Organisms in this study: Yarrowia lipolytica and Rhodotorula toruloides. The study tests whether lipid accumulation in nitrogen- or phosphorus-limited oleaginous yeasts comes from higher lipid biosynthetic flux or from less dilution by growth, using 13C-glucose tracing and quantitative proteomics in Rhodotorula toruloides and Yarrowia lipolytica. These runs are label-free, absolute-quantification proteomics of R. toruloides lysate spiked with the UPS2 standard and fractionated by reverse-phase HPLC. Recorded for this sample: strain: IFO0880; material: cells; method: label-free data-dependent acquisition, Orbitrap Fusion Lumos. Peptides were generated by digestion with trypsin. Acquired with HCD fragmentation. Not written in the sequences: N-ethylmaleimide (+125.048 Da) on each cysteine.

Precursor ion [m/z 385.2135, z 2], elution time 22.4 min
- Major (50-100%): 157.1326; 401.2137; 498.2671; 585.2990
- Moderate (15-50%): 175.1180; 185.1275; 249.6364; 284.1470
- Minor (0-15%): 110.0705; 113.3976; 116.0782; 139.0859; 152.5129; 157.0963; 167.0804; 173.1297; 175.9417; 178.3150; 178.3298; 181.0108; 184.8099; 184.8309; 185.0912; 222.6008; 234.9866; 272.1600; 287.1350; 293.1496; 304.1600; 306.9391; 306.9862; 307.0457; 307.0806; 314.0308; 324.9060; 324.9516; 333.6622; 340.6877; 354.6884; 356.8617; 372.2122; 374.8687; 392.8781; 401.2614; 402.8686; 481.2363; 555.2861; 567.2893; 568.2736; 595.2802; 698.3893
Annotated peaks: int SP-28 = 157.10; a2 = 157.13; int SP-18 = 167.08; y1 = 175.12; int SP = 185.09; b2 = 185.13; y4(2+) = 249.64; b3 = 272.16; y5-18(2+) = 284.15; y2-17 = 287.14; y5(2+) = 293.15; y2 = 304.16; y6-18(2+) = 340.69; y3 = 401.21; y4-17 = 481.24; y4 = 498.27; y5-18 = 567.29; y5-17 = 568.27; y5 = 585.30; y6 = 698.39
Top hit: ALSPPER (confident)
Modifications: none; Chemical formula: C33H56N10O11; Share of listed intensity explained: 78%; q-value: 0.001; Precursor neutral mass: 768.412 Da; Residues whose order the peaks leave open: none